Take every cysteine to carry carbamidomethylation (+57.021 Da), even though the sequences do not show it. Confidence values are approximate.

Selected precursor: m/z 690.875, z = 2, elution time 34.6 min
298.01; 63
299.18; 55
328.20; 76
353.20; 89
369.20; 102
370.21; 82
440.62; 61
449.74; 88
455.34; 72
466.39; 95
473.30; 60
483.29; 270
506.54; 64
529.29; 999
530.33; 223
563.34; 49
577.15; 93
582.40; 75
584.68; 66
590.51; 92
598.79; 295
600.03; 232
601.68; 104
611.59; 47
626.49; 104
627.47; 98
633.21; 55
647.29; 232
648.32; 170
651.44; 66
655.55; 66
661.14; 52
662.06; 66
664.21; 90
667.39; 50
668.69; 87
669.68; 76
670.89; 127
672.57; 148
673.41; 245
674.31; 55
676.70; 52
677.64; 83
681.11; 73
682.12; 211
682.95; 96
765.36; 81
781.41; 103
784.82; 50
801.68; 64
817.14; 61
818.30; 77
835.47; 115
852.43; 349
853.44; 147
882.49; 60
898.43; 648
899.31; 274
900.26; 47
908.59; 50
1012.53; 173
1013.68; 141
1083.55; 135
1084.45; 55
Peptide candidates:
* AIIANPNSAPEQR [99%]
Modifications: none; Molecular formula: C58H97N19O20; Monoisotopic mass: 1379.7157 Da; Share of listed intensity explained: 53%; Backbone bonds with an ion: 6 of 12; Observed mass: 1379.735 Da; Residues whose order the peaks leave open: A1-I2, P6-S8, P10-R13
Interpreted peaks:
298.01; 63 unassigned
299.18; 55 unassigned
328.20; 76 unassigned
353.20; 89 unassigned
369.20; 102 b(4)
370.21; 82 unassigned
440.62; 61 unassigned
449.74; 88 y(8)^2
455.34; 72 a(5)
466.39; 95 unassigned
473.30; 60 unassigned
483.29; 270 b(5)
506.54; 64 unassigned
529.29; 999 y(4)
530.33; 223 y(4) 13C
563.34; 49 b(6)-17
577.15; 93 unassigned
582.40; 75 unassigned
584.68; 66 unassigned
590.51; 92 unassigned
598.79; 295 y(11)^2
600.03; 232 unassigned
601.68; 104 unassigned
611.59; 47 unassigned
626.49; 104 unassigned
627.47; 98 unassigned
633.21; 55 unassigned
647.29; 232 unassigned
648.32; 170 unassigned
651.44; 66 unassigned
655.55; 66 unassigned
661.14; 52 unassigned
662.06; 66 unassigned
664.21; 90 unassigned
667.39; 50 unassigned
668.69; 87 unassigned
669.68; 76 unassigned
670.89; 127 unassigned
672.57; 148 unassigned
673.41; 245 unassigned
674.31; 55 unassigned
676.70; 52 unassigned
677.64; 83 unassigned
681.11; 73 unassigned
682.12; 211 prec-18^2
682.95; 96 unassigned
765.36; 81 unassigned
781.41; 103 b(8)
784.82; 50 unassigned
801.68; 64 unassigned
817.14; 61 unassigned
818.30; 77 unassigned
835.47; 115 b(9)-17
852.43; 349 b(9)
853.44; 147 b(9) 13C
882.49; 60 unassigned
898.43; 648 y(8)
899.31; 274 y(8) 13C
900.26; 47 unassigned
908.59; 50 unassigned
1012.53; 173 y(9)
1013.68; 141 y(9) 13C
1083.55; 135 y(10)
1084.45; 55 y(10) 13C

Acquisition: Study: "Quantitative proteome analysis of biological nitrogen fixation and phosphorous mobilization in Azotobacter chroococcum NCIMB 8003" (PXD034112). Recorded for this sample: organism: Azotobacter chroococcum; strain: NCIMB 8003; material: cells. Digestion of the proteins employed trypsin. The spectra come from Orbitrap Fusion, and fragmentation was by CID. Low-resolution MS/MS; allow 0.5 m/z on fragment masses.